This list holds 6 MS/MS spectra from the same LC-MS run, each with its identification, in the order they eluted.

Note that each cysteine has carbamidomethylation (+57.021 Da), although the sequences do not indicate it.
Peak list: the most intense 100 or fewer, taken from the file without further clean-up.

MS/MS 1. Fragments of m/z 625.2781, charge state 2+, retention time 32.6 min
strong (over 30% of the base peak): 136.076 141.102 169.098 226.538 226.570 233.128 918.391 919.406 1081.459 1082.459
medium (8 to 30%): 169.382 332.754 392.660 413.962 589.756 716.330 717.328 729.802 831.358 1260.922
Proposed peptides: {"APYSN[Deamidated]YNYTR": "98%"}
Monoisotopic mass: 1248.5411 Da
Backbone bonds with an ion: 5 of 9
Protein: S8 family serine peptidase (NA23_05775, A0AAI8CLQ9)
Residues whose order the peaks leave open: Y6-R10
Fragment annotation:
- 136.076: imm Y
- 141.102: a2
- 169.098: b2
- 589.756: y9(2+)
- 716.330: y5
- 717.328: y5 M+1
- 831.358: y6
- 918.391: y7
- 1081.459: y8
- 1082.459: y8 M+1

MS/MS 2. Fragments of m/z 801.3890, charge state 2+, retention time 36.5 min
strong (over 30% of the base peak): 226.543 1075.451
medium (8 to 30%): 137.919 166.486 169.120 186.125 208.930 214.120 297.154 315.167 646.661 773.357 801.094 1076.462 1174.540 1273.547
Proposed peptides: {"NVTLVCAAGNENRPS": "90%"}
Monoisotopic mass: 1600.7628 Da
Backbone bonds with an ion: 5 of 14
Protein: S8 family serine peptidase (NA23_05775, A0AAI8CLQ9)
Residues whose order the peaks leave open: N1-V2, C6-A8, G9-S15
Fragment annotation:
- 186.125: a2
- 214.120: b2
- 297.154: b3-18
- 315.167: b3
- 773.357: y7
- 1075.451: y10
- 1076.462: y10 M+1
- 1174.540: y11

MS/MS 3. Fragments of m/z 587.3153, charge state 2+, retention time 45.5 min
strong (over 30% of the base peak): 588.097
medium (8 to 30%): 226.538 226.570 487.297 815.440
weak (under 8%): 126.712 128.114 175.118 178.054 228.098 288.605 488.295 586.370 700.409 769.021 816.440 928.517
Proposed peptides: {"SGTLDNVAAGIR": "90%"}
Monoisotopic mass: 1172.6149 Da
Backbone bonds with an ion: 5 of 11
Protein: S8 family serine peptidase (NA23_05775, A0AAI8CLQ9)
Residues whose order the peaks leave open: S1-T3, N6-V7, A8-I11
Fragment annotation:
- 175.118: y1
- 228.098: b3-18
- 487.297: y5
- 700.409: y7
- 815.440: y8
- 816.440: y8 M+1
- 928.517: y9

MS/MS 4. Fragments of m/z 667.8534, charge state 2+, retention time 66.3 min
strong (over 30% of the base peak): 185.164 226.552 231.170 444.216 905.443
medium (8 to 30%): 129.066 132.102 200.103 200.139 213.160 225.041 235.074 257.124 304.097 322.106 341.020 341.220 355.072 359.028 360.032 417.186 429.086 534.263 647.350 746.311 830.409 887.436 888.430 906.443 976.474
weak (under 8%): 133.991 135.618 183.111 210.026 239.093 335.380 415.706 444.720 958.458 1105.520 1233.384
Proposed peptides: {"IVSM[Oxidation]SLGGSGAQVL": "99%"}
Monoisotopic mass: 1333.6912 Da
Backbone bonds with an ion: 7 of 13
Protein: S8 family serine peptidase (NA23_05775, A0AAI8CLQ9)
Residues whose order the peaks leave open: I1-V2, S3-S5, G7-G10
Fragment annotation:
- 132.102: y1
- 185.164: a2
- 213.160: b2
- 231.170: y2
- 257.124: int(GAQ)
- 304.097: int(SM[Oxidation]S-18)
- 322.106: int(SM[Oxidation]S)
- 341.220: y3-18
- 534.263: b5
- 647.350: b6
- 830.409: b9-18
- 887.436: b10-18
- 905.443: b10
- 906.443: b10 M+1
- 958.458: b11-18
- 976.474: b11
- 1105.520: y12-17

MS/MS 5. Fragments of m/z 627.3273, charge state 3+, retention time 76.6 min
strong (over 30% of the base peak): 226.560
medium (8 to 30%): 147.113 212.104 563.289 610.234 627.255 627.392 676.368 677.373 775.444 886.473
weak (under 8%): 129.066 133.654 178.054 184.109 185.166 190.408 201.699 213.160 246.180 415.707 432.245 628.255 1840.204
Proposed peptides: {"IVSM[Oxidation]SLGGSGAQVLMDAVK via the M+1 peak": "90%"}
Monoisotopic mass: 1877.9591 Da
Backbone bonds with an ion: 7 of 18
Protein: S8 family serine peptidase (NA23_05775, A0AAI8CLQ9)
Residues whose order the peaks leave open: I1-V2, S3-Q12, D16-A17
Fragment annotation:
- 147.113: y1
- 185.166: a2
- 213.160: b2
- 246.180: y2
- 432.245: y4
- 563.289: y5
- 676.368: y6
- 677.373: y6 M+1
- 775.444: y7
- 886.473: y8-17

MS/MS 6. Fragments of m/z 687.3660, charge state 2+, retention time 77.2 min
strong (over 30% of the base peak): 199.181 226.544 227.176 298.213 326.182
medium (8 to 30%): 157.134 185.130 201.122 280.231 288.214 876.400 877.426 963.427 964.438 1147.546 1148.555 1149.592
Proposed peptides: {"LIALSYCNIHGL": "90%"}
Monoisotopic mass: 1372.7173 Da
Backbone bonds with an ion: 5 of 11
Protein: Class II SORL domain-containing protein (NA23_02910, A0AAI8CLC0)
Residues whose order the peaks leave open: Y6-I9, H10-L12
Fragment annotation:
- 157.134: int(IA-28)
- 185.130: int(IA)
- 199.181: a2
- 201.122: int(LS)
- 227.176: b2
- 298.213: b3
- 326.182: y3
- 876.400: y7
- 963.427: y8
- 964.438: y8 M+1
- 1147.546: y10
- 1148.555: y10 M+1

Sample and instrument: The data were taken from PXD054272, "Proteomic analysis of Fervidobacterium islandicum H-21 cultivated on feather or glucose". Derived from Fervidobacterium islandicum. The study asks which enzymes the thermophilic anaerobe Fervidobacterium islandicum H-21 uses to degrade feather keratin. Cells were grown with chicken feather or glucose as sole carbon source, and the cellular proteome and exoproteome were compared by label-free shotgun proteomics. Sample details: strain: H-21; genome: CP126499. Digestion was done with trypsin. The mass spectrometer was Orbitrap Exploris 480.